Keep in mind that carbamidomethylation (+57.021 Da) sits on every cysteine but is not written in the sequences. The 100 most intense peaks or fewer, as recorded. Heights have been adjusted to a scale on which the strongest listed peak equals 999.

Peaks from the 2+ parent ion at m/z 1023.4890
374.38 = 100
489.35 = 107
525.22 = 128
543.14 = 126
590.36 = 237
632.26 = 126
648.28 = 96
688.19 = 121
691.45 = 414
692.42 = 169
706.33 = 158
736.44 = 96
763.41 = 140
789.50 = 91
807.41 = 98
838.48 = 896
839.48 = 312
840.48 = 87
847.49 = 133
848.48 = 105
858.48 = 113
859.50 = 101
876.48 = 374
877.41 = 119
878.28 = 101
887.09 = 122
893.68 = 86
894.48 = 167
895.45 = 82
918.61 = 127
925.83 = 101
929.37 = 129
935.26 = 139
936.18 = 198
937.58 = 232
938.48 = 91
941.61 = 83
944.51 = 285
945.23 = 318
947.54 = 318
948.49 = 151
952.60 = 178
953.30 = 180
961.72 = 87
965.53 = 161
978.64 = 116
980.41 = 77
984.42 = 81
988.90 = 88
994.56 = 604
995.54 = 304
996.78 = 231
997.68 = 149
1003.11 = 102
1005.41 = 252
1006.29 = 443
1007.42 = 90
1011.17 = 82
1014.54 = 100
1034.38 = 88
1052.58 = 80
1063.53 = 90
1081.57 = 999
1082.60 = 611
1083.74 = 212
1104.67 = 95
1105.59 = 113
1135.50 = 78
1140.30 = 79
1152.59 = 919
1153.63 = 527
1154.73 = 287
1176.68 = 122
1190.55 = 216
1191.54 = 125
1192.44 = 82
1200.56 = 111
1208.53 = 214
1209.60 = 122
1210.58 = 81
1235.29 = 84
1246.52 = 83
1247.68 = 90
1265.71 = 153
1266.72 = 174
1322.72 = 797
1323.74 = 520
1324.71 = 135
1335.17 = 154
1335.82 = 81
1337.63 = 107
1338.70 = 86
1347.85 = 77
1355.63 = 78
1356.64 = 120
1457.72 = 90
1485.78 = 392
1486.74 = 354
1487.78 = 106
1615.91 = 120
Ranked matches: {"SAN[Deamidated]GTEYGLASGVFTTDINK": "95%"}
Modifications: deamidation on N3
Formula: C88H136N22O34
Calculated monoisotopic mass: 2044.9589 Da
Error: +2.2 ppm
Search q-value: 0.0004
Observed mass: 2044.963 Da
Residues the ladder does not order: T5-E6, I18-K20
Fragment ions: 374.38 [y3], 489.35 [y4], 543.14 [b6-H2O], 590.36 [y5], 691.45 [y6], 692.42 [y6 13C], 706.33 [b7-H2O], 763.41 [b8-H2O], 838.48 [y7], 839.48 [y7 13C], 858.48 [y16++], 876.48 [b9-H2O], 887.09 [y17++], 894.48 [b9], 895.45 [b9 13C], 937.58 [y8], 938.48 [y8 13C], 944.51 [y18++], 965.53 [b10], 980.41 [y19++], 994.56 [y9], 995.54 [y9 13C], 1014.54 [p-H2O++], 1034.38 [b11-H2O], 1052.58 [b11], 1063.53 [y10-H2O], 1081.57 [y10], 1082.60 [y10 13C], 1135.50 [y11-NH3], 1152.59 [y11], 1153.63 [y11 13C], 1190.55 [b13-H2O], 1208.53 [b13], 1209.60 [b13 13C], 1247.68 [y12-H2O], 1265.71 [y12], 1322.72 [y13], 1323.74 [y13 13C], 1337.63 [b14-H2O], 1338.70 [b14-H2O 13C], 1355.63 [b14], 1485.78 [y14], 1486.74 [y14 13C]

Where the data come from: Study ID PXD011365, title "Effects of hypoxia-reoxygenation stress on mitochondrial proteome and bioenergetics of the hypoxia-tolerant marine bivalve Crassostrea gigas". The sample originates from Magallana gigas. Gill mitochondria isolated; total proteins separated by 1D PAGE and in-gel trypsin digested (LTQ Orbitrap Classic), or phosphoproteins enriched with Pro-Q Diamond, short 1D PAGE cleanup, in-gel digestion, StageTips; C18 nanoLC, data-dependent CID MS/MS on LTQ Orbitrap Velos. The protease here was trypsin. Expect fragment mass errors of up to 0.5 m/z.